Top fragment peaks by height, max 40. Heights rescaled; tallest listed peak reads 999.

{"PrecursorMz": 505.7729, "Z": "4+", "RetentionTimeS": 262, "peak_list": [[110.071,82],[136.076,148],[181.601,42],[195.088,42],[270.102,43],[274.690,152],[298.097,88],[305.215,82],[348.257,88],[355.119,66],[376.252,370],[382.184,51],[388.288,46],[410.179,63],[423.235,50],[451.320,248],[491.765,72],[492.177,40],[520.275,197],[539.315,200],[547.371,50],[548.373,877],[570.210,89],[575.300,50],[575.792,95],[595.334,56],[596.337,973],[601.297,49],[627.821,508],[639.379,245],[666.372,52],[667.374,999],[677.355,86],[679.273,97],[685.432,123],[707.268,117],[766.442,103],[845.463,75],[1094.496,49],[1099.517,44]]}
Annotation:
| m/z | ion |
|---|---|
| 451.320 | y1 |
| 548.373 | y2 |
| 274.690 | y2++ |
| 685.432 | y3 |
| 845.463 | y4 |
| 423.235 | y4++ |
| 491.765 | y5++ |
| 520.275 | y6++ |
| 627.821 | y8++ |
| 677.355 | y9++ |
| 376.252 | b1 |
| 539.315 | b2 |
| 596.337 | b3 |
| 667.374 | b4 |
| 766.442 | b5 |
| 575.792 | y7-NH3++ |
| 348.257 | a1 |
| 639.379 | a4 |
| 195.088 | int(GH) |
| 270.102 | int(HC[Carbamidomethyl]-CO) |
| 298.097 | int(HC[Carbamidomethyl]) |
| 355.119 | int(GHC[Carbamidomethyl]) |
| 410.179 | int(SQGH) |
| 492.177 | int(GHC[Carbamidomethyl]H) |
| 110.071 | immonium H |
| 136.076 | immonium Y |
| 305.215 | cleaved tag |
Putative peptide: [TMTpro]-AYGAVSQGHC[Carbamidomethyl]HPK[TMTpro]
Estimated confidence: 0.99
PTMs: a TMTpro tag on the N-terminus, carbamidomethylation on C10 and a TMTpro tag on K13; Calculated mass: 2019.0606 Da; Explained intensity: 89%; Backbone bonds with an ion: 11 of 12; Taxon: Mus musculus; Precursor neutral mass: 2019.062 Da; Order not shown by the fragments: S6-Q7

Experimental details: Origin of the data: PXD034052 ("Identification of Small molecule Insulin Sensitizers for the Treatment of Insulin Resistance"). The sample was taken from Mus musculus. Experimental condition: multiplex: pooled TMTpro-16plex channels of mixed experimental conditions. Proteolysis was carried out with trypsin. The mass spectrometer used was Orbitrap Eclipse, with HCD as the fragmentation method.